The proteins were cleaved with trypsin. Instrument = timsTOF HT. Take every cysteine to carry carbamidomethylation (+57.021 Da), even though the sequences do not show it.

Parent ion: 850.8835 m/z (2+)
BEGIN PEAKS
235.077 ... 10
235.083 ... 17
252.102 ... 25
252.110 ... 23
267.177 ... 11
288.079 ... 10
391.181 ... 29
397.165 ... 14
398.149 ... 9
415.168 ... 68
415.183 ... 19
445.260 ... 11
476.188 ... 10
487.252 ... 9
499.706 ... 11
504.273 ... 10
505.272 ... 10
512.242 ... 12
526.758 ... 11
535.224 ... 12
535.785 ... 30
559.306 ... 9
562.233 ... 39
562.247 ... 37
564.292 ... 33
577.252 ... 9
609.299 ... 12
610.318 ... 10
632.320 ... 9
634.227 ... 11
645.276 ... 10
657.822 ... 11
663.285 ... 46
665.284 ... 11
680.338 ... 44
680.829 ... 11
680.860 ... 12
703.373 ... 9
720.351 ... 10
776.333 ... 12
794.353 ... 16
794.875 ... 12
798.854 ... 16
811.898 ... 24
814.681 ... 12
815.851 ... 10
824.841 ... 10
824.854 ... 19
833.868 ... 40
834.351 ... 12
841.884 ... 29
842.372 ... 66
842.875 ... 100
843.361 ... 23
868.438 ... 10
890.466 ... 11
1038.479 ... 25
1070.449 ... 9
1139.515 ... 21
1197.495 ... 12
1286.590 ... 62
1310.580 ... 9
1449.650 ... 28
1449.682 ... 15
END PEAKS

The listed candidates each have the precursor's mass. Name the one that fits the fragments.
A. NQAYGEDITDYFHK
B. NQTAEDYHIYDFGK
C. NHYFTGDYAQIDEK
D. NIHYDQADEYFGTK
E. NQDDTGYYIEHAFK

Pick C, NHYFTGDYAQIDEK. Matched b and y ions by option: 2 for A, 1 for B, 16 for C, 1 for D and 1 for E.

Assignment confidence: confident, 99%
Peak annotations: {"b2-NH3": 235.083, "b2": 252.110, "y3": 391.181, "b3-H2O": 397.165, "b3-NH3": 398.149, "b3": 415.168, "b8 2+": 499.706, "y4": 504.273, "b9 2+": 535.224, "b4": 562.247, "y5": 632.320, "b5-H2O": 645.276, "b5": 663.285, "y6": 703.373, "prec-H2O 2+": 841.884, "prec-NH3 2+": 842.372, "prec-NH3 2+ isotope": 842.875, "y9": 1038.479, "y10": 1139.515, "b10": 1197.495, "y11": 1286.590, "b11": 1310.580, "y12": 1449.650}